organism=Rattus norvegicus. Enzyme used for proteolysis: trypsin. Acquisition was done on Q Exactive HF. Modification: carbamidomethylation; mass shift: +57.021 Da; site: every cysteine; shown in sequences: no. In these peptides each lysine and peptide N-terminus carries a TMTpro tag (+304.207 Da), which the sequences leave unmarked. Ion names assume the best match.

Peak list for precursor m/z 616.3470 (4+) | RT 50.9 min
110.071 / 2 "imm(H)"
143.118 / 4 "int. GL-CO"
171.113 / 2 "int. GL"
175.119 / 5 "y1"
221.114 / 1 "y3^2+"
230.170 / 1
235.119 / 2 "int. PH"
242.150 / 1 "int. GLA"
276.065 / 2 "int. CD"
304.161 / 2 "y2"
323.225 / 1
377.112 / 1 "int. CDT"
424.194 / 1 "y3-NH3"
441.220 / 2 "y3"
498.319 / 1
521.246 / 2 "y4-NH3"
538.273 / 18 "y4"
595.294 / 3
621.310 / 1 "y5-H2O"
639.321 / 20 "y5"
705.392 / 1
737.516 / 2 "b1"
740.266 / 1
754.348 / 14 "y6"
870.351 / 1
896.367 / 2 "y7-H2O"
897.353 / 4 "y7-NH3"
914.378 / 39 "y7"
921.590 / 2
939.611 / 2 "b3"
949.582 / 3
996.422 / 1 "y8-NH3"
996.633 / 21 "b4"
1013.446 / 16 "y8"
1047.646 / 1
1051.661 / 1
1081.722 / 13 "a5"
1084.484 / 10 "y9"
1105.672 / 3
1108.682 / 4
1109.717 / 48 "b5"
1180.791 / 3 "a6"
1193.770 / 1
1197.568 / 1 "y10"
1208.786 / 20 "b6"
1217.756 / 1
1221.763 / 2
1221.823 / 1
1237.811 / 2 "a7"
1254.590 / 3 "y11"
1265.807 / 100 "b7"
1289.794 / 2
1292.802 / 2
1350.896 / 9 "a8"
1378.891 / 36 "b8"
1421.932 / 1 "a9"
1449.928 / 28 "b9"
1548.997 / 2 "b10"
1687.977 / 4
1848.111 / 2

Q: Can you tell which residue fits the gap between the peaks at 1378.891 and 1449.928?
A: The residue mass of alanine (A) is 71.037, which matches the gap of 71.037.

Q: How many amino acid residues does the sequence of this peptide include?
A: 17 amino acid residues.

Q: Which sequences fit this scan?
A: KTTGLVGLAVCDTPHER
Estimated confidence: confident, 99%